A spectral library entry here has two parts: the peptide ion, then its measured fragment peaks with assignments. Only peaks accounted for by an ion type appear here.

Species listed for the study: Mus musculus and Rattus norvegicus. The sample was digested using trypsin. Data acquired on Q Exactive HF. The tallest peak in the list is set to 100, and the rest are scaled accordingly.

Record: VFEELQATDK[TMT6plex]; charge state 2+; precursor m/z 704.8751
```
	120.080:84 imm F
	219.148:65 a2
	230.169:100 cleaved tag
	241.080:8 internal EE-18
	242.149:5 internal LQ
	247.142:22 b2
	249.121:14 internal FE-28
	259.090:17 internal EE
	277.116:26 internal FE
	354.162:6 internal EEL-18
	372.173:6 internal EEL
	376.184:15 b3
	376.273:65 y1
	406.158:19 internal FEE
	491.300:24 y2
	505.225:7 b4
	592.347:59 y3
	663.384:67 y4
	774.414:20 y5-17
	791.441:43 y5
	904.524:19 y6
	1033.562:7 y7
	1162.604:6 y8
```
Match confidence: 99%